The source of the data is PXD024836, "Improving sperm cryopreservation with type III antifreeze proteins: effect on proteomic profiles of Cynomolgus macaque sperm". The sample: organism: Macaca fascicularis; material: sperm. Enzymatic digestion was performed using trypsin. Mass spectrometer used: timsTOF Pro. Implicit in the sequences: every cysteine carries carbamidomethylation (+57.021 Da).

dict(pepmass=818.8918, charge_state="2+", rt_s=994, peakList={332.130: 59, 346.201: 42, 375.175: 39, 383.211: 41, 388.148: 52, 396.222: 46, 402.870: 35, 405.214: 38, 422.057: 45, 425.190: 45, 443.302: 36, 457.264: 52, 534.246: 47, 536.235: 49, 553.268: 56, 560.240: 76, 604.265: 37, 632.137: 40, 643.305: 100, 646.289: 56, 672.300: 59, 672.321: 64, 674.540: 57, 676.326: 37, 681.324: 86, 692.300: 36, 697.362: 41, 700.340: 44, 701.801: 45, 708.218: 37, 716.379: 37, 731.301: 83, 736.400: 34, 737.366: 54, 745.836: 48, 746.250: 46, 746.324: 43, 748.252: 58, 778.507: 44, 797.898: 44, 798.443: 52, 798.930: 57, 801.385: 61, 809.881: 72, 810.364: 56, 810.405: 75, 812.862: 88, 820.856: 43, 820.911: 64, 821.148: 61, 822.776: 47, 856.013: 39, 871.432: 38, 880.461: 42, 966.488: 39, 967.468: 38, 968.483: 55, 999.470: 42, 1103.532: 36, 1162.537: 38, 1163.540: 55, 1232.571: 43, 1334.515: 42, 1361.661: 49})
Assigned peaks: y_3 at 346.201, y_6-NH3²⁺ at 375.175, b_3 at 405.214, b_4 at 534.246, b_10²⁺ at 646.289, y_11-NH3²⁺ at 672.321, b_11-NH3²⁺ at 701.801, y_12²⁺ at 737.366, b_12²⁺ at 745.836, p-H2O²⁺ at 809.881, p-NH3²⁺ at 810.364, b_7 at 871.432, y_8 at 966.488, b_8 at 999.470, y_9 at 1103.532, b_9 at 1162.537, y_10 at 1232.571
Best candidate: YLQEHSIQYEQAK - 99%
Formula: C73H109N19O24
Calculated monoisotopic mass: 1635.7893 Da
Mass error: -12.4 ppm
Order not fixed by the main ion series: L2-Q3, S6-I7, Q11-A12